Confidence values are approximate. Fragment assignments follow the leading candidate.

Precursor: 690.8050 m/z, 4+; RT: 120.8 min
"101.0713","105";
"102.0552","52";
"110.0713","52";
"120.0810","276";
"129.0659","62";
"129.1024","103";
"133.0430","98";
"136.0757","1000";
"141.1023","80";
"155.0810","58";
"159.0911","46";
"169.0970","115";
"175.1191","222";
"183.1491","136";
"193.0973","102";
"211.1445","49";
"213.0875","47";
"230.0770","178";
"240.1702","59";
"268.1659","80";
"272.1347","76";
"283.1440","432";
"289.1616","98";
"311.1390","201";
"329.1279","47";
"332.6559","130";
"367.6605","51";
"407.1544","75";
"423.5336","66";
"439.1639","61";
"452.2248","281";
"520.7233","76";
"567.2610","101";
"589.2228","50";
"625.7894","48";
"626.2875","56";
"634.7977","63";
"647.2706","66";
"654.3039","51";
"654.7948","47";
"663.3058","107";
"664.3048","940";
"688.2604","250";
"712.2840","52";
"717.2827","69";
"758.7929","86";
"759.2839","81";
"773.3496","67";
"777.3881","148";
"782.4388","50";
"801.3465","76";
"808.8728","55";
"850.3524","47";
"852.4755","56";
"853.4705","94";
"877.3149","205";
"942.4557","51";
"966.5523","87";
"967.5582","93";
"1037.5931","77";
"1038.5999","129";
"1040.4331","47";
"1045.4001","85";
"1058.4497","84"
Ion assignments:
imm. Q: 101.0713
imm. F: 120.0810
internal AG: 129.0659
imm. C(cam): 133.0430
imm. Y: 136.0757
internal PA-CO: 141.1023
internal GP: 155.0810
internal PA: 169.0970
y1: 175.1191
internal PI-CO: 183.1491
internal PI: 211.1445
internal PD: 213.0875
internal PAV: 268.1659
y2-NH3: 272.1347
a2: 283.1440
y2: 289.1616
b2: 311.1390
internal C[+57.0215]PA: 329.1279
y5^2+: 332.6559
internal YDQ: 407.1544
y3: 452.2248
y8-H2O^2+: 520.7233
b4: 589.2228
y10-H2O^2+: 625.7894
y10-NH3^2+: 626.2875
y10^2+: 634.7977
y11-H2O^2+: 654.3039
y11-NH3^2+: 654.7948
y11^2+: 663.3058
y5: 664.3048
b5: 717.2827
y13^2+: 773.3496
y6: 777.3881
y14^2+: 808.8728
b6: 877.3149
y17^2+: 942.4557
y8-H2O: 1040.4331
b8: 1045.4001
y8: 1058.4497
Candidate: YFYDQC[+57.0215]PAVAGYGPIEQLPDYNR and an aluminium ion in place of three protons (+23.958 Da), position not fixed by the fragments (confidence 0.90)
Neutral mass: 2759.191 Da

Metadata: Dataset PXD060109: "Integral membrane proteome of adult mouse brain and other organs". Species sampled: Mus musculus. Peptides were generated by digestion with trypsin.